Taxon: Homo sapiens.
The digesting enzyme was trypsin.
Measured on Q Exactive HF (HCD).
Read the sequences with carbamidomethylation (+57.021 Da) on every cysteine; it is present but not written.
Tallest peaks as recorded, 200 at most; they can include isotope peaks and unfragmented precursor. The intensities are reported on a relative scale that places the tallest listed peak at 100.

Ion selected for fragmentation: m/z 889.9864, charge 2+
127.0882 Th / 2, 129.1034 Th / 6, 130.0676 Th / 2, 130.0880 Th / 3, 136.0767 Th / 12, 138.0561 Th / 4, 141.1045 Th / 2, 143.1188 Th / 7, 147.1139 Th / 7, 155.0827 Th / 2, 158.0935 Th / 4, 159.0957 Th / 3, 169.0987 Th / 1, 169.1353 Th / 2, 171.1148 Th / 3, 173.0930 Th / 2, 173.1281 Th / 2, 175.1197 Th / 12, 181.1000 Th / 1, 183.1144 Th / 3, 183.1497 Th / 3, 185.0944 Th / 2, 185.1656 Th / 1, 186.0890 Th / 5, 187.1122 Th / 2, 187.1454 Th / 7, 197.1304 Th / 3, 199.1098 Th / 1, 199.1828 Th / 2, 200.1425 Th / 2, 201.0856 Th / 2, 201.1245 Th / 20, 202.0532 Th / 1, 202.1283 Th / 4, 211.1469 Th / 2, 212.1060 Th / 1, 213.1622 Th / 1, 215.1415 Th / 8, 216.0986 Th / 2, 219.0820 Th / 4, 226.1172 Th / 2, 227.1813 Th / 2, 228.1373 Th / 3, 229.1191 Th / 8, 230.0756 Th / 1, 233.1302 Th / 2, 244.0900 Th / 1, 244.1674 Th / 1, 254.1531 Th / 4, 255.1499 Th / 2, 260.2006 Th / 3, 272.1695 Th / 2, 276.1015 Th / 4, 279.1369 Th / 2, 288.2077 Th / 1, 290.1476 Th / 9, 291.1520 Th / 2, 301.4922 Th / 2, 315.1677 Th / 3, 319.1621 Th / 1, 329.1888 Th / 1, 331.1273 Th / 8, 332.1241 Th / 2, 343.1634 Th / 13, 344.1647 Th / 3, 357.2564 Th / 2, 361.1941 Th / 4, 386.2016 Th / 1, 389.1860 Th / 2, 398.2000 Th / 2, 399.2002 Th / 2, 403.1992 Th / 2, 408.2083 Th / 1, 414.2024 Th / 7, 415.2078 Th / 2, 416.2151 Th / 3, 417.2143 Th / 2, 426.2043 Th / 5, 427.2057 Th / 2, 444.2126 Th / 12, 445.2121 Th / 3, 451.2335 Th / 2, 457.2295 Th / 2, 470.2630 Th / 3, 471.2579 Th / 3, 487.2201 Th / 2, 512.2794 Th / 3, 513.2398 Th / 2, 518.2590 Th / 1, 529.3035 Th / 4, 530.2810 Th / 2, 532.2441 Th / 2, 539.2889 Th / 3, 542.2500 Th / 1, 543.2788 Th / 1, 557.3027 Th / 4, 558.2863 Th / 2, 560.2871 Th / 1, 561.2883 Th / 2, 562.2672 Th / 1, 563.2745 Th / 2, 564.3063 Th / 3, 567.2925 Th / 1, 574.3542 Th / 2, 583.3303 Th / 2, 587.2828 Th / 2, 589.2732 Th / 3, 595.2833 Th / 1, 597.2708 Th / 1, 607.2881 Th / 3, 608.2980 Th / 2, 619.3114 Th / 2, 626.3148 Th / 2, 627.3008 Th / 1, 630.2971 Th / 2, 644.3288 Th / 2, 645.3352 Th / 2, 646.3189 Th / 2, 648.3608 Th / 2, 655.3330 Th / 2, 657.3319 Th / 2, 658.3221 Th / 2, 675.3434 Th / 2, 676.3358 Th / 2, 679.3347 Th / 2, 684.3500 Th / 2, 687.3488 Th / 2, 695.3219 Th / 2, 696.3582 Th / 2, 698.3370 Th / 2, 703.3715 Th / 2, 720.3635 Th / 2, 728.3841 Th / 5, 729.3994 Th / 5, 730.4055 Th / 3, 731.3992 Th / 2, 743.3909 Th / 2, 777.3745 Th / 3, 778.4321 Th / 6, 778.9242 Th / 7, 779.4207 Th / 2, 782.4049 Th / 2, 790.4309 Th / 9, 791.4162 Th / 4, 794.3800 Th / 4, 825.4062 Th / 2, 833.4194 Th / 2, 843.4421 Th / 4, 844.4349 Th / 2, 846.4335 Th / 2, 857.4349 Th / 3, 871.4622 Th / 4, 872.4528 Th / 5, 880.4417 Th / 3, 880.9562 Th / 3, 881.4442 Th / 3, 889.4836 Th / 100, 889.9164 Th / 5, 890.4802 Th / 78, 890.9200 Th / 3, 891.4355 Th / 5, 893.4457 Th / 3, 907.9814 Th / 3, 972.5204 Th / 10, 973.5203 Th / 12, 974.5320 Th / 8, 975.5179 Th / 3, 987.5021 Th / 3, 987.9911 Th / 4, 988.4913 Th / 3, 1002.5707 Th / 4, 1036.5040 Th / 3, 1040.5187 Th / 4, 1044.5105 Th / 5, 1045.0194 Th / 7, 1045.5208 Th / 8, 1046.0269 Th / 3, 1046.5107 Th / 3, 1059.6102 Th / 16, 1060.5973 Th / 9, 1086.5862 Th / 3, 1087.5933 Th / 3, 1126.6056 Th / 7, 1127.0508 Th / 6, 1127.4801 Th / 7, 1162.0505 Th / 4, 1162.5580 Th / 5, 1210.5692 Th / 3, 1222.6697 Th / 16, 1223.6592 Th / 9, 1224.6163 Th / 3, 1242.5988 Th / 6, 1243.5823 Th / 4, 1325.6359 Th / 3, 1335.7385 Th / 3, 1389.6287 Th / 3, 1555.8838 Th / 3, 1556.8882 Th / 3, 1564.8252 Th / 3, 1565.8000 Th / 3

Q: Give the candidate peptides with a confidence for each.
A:
  ITGGDIYGIVSENSLIK - 0.99

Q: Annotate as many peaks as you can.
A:
ion	m/z
y1-H2O	129.1034
y1-NH3	130.0880
immonium Y	136.0767
y1	147.1139
a2	187.1454
b2-H2O	197.1304
b2	215.1415
int TGG	216.0986
int GGD	230.0756
a3	244.1674
b3-H2O	254.1531
y2	260.2006
int NSL	315.1677
b4	329.1888
int SEN	331.1273
int GGDI	343.1634
int GGDI 13C	344.1647
a5	416.2151
a5 13C	417.2143
b5-H2O	426.2043
b5-H2O 13C	427.2057
b5	444.2126
b5 13C	445.2121
b6-H2O	539.2889
b6	557.3027
y5	574.3542
b7	720.3635
b8	777.3745
y7	790.4309
b9-H2O	872.4528
y9	1002.5707
y10	1059.6102
y11	1222.6697
y12	1335.7385
b14-NH3	1389.6287
y15	1564.8252

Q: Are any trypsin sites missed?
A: No, none.

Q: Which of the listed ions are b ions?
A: b2, b4, b5, b6, b7 and b8.

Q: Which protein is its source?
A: V-type proton ATPase catalytic subunit A (ATP6V1A, P38606), residues 147 to 163.

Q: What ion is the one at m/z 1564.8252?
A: m/z 1564.8252 represents y15, namely the last 15 residues (GGDIYGIVSENSLIK), charge 1+.